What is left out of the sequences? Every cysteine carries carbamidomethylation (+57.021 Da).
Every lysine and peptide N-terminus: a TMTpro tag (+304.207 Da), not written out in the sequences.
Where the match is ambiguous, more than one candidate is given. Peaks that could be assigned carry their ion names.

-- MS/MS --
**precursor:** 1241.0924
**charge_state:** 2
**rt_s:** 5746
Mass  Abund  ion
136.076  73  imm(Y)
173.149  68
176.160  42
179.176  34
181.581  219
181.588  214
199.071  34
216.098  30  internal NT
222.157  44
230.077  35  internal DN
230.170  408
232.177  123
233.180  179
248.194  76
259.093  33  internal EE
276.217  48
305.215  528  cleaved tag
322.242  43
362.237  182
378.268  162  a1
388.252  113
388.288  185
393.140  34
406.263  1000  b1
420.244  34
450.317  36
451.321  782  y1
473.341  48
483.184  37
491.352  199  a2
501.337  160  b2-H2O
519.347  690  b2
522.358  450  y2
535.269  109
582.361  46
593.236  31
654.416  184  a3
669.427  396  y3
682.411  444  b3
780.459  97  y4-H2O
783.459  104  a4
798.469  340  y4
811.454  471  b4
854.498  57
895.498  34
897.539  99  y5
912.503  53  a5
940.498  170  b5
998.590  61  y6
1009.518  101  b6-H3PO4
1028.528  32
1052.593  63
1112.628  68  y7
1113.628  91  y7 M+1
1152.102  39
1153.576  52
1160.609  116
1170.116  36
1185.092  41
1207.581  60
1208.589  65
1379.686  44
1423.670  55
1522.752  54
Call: TIYEES[+79.9663]M[+15.9949]DNTVEFAK
ID confidence: 99%
Chemical formula: C93[13C]14H168N19[15N]4O39PS; Theoretical neutral mass: 2480.1679 Da; Precursor mass error: +0.9 ppm; Intensity explained: 69%; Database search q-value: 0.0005; Species: Plasmodium falciparum; Observed mass: 2480.170 Da

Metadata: The sample originates from Plasmodium falciparum 3D7. Experimental condition: strain: 3D7; material: schizonts; treatment: compound 2 for 2 h then washout for 15 min; extract: phosphopeptides (SMOAC TiO2 and Fe-NTA), high pH reversed-phase fraction; tmt mix: PKG-GFP control, pkg T695A and pkg T695E lines (rapamycin treated), 3 biological x 2 technical replicates; fraction: 4. The sample was digested using trypsin. For these measurements the instrument was Orbitrap Eclipse and fragmentation was done by HCD.